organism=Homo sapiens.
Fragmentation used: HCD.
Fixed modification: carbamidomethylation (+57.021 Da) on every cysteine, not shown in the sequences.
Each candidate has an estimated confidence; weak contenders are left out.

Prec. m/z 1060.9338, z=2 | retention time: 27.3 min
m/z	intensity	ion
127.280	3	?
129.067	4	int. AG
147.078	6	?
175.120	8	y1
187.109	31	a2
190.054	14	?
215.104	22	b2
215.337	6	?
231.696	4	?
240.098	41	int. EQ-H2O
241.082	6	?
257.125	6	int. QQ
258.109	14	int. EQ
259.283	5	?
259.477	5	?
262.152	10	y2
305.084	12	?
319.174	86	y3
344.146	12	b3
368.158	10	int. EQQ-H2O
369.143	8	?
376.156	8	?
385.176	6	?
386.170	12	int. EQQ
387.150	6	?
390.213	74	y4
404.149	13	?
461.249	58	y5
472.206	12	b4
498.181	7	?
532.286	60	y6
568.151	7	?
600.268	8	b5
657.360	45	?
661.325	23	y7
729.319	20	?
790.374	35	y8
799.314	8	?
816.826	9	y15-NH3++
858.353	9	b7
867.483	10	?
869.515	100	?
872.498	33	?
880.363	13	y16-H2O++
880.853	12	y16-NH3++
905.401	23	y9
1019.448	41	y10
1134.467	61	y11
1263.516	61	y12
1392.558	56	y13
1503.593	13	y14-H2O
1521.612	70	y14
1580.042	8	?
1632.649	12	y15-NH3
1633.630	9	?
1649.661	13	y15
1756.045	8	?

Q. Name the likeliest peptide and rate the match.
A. DVEQQEEEDNDEEAAAGSR, 99%

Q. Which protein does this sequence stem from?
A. BLOC-1-related complex subunit 6 (BORCS6, Q96GS4), residues 136 to 154.

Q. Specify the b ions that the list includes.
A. b2, b3, b4, b5 and b7.